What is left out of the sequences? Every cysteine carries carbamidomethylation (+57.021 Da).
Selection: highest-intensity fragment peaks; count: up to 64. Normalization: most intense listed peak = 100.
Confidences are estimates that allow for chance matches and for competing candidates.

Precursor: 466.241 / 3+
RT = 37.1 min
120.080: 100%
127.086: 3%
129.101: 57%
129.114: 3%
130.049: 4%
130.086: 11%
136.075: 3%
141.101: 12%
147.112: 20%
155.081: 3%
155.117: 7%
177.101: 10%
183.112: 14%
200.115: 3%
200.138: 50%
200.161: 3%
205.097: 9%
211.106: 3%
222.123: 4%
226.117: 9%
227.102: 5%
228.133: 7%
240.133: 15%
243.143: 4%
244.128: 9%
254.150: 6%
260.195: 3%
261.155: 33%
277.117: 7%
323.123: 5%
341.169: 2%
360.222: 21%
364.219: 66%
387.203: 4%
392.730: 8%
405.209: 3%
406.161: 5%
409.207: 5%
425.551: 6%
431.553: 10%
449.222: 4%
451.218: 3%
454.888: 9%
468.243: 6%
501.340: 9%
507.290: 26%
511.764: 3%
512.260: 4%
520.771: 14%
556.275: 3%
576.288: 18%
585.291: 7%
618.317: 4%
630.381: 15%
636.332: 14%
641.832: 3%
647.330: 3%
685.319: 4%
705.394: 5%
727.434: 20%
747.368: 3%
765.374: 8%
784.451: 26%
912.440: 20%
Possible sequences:
1. NLEKFEEFVNK, probability 0.99
Formula: C64H97N15O20 | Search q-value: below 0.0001 | Observed mass: 1395.701 Da | Stretches of unproven order: none
Fragment ions:
120.080: 100% imm F
127.086: 3% none
129.101: 57% y1-H2O
129.114: 3% none
130.049: 4% none
130.086: 11% y1-NH3
136.075: 3% none
141.101: 12% none
147.112: 20% y1
155.081: 3% none
155.117: 7% none
177.101: 10% none
183.112: 14% none
200.115: 3% none
200.138: 50% a2
200.161: 3% none
205.097: 9% none
211.106: 3% b2-NH3
222.123: 4% none
226.117: 9% none
227.102: 5% none
228.133: 7% b2
240.133: 15% none
243.143: 4% y2-H2O
244.128: 9% y2-NH3
254.150: 6% y4²⁺
260.195: 3% none
261.155: 33% y2
277.117: 7% int(FE)
323.123: 5% none
341.169: 2% none
360.222: 21% y3
364.219: 66% none
387.203: 4% int(EKF-H2O)
392.730: 8% none
405.209: 3% int(EKF)
406.161: 5% int(FEE)
409.207: 5% none
425.551: 6% none
431.553: 10% none
449.222: 4% none
451.218: 3% none
454.888: 9% none
468.243: 6% b4-NH3
501.340: 9% none
507.290: 26% y4
511.764: 3% y8-H2O²⁺
512.260: 4% y8-NH3²⁺
520.771: 14% y8²⁺
556.275: 3% none
576.288: 18% y9-H2O²⁺
585.291: 7% y9²⁺
618.317: 4% y5-H2O
630.381: 15% none
636.332: 14% y5
641.832: 3% y10²⁺
647.330: 3% none
685.319: 4% none
705.394: 5% none
727.434: 20% none
747.368: 3% y6-H2O
765.374: 8% y6
784.451: 26% none
912.440: 20% y7

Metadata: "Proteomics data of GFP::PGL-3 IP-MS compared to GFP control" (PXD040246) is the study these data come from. The analysed material came from Caenorhabditis elegans. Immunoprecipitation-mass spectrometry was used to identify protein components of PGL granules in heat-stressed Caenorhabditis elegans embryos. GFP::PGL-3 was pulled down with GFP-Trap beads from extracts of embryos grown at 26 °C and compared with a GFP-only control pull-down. The sample: material: embryos; treatment: heat stress (26 °C); extract: GFP-Trap immunoprecipitation. The digestion used trypsin. Acquisition details: instrument Orbitrap Exploris 480, fragmentation HCD.